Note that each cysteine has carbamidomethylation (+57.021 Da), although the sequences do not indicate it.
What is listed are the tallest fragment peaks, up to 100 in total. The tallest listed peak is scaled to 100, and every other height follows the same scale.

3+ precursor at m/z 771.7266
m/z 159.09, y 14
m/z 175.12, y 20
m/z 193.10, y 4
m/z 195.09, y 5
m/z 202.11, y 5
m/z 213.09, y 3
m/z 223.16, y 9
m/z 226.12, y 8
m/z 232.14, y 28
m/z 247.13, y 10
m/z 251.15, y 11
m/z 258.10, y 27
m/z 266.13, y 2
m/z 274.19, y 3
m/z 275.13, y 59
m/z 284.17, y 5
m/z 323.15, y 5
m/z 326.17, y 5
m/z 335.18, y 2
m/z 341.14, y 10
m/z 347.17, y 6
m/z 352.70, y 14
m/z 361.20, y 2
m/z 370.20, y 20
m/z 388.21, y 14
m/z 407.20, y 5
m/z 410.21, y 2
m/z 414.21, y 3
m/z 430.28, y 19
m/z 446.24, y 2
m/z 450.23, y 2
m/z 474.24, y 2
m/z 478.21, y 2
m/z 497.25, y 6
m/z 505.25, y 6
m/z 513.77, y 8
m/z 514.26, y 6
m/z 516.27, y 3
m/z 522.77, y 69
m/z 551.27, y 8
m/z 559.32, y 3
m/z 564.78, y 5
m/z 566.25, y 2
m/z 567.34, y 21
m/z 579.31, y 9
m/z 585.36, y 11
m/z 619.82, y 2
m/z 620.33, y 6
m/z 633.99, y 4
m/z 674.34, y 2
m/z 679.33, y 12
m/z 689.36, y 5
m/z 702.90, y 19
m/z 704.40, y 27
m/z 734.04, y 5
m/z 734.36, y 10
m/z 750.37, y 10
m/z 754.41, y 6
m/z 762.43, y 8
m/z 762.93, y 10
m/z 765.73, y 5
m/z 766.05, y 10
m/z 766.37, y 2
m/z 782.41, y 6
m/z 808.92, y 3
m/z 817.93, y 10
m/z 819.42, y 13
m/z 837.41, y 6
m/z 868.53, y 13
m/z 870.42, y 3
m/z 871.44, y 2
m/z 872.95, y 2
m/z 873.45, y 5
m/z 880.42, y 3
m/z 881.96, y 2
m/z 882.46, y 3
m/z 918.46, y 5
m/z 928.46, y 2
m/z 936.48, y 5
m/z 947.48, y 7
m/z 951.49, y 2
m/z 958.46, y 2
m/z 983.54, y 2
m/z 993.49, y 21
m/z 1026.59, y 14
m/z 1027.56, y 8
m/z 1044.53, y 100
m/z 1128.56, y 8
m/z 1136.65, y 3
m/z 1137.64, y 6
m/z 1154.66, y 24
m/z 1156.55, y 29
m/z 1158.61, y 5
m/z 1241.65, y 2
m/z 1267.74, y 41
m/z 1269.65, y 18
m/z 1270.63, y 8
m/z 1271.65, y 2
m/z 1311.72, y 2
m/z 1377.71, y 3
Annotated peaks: 175.12 is y1 +R, 274.19 is y2 +V, 430.28 is y4 +GV, 567.34 is y5 +H, 284.17 is y5^2+, 704.40 is y6 +H, 352.70 is y6^2+, 819.42 is y7 +D, 410.21 is y7^2+, 947.48 is y8 +Q, 474.24 is y8^2+, 1044.53 is y9 +P, 522.77 is y9^2+, 579.31 is y10^2+ +L, 1377.71 is y12 +GY, 689.36 is y12^2+, 782.41 is y14^2+ +SV, 817.93 is y15^2+ +A, 881.96 is y16^2+ +Q, 414.21 is b4, 551.27 is b5 +H, 679.33 is b6 +Q, 750.37 is b7 +A, 837.41 is b8 +S, 936.48 is b9 +V, 993.49 is b10 +G, 497.25 is b10^2+, 1156.55 is b11 +Y, 1269.65 is b12 +L, 513.77 is y9-H2O^2+, 514.26 is y9-NH3^2+, 808.92 is y15-H2O^2+, 872.95 is y16-H2O^2+, 873.45 is y16-NH3^2+, 918.46 is b9-H2O, 1128.56 is a11, 1241.65 is a12, 765.73 is parent-H2O^3+, 766.05 is parent-NH3^3+, 195.09 is int. GH, 226.12 is int. PQ, 247.13 is int. HH-CO, 266.13 is int. HQ, 275.13 is int. HH, 323.15 is int. GHQ, 341.14 is int. PQD, 159.09 is immonium W, 882.46 is y16^2+ M+1
Interpretation: IGWGHQASVGYLPQDHHGVVR
Probability: 0.99
Not ruled out: nothing close
Modifications: none
Chemical formula: C104H153N33O28
Mass error: +0.7 ppm
Intensity explained: 61%
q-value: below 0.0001
Taxon: Myxococcus xanthus
Neutral mass: 2312.158 Da

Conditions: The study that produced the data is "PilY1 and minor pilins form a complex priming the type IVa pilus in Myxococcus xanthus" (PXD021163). This one is from Myxococcus xanthus DK 1622. Sample conditions: strain: DK1622 derivative. Protein digestion was performed with trypsin. Data were collected on Q Exactive.